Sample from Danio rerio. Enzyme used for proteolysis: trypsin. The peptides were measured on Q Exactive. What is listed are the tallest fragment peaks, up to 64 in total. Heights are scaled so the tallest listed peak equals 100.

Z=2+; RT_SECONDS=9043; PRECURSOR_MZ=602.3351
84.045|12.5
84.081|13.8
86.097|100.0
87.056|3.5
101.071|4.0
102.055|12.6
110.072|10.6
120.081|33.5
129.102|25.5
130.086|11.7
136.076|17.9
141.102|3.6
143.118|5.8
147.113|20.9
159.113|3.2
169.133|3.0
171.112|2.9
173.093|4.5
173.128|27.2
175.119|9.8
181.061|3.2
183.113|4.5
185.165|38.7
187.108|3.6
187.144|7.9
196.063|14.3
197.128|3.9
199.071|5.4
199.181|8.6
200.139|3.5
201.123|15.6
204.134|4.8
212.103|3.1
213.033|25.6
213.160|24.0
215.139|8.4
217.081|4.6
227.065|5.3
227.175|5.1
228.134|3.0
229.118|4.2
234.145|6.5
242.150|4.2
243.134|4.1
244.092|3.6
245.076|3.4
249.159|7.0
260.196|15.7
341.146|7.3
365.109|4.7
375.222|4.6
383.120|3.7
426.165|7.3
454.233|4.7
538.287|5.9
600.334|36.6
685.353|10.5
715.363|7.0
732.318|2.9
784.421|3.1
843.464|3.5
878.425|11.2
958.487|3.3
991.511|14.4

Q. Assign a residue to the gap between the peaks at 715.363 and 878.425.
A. With a residue mass of 163.063, tyrosine (Y) matches the gap of 163.062.

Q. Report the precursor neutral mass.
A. M = (m/z − 1.00728) × 2 = 1202.656 Da.

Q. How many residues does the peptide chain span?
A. Number of residues: 10.

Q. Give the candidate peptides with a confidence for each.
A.
- LVIYDPNELK: 0.99

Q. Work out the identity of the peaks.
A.
* 84.045 = imm E-H2O
* 84.081 = imm K-NH3
* 86.097 = imm L/I
* 87.056 = imm N
* 102.055 = imm E
* 129.102 = y1-H2O
* 130.086 = y1-NH3
* 136.076 = imm Y
* 147.113 = y1
* 185.165 = a2
* 212.103 = internal PN
* 213.160 = b2
* 215.139 = internal EL-CO
* 243.134 = internal EL
* 244.092 = internal NE
* 260.196 = y2
* 341.146 = internal PNE
* 600.334 = y5
* 715.363 = y6
* 878.425 = y7
* 991.511 = y8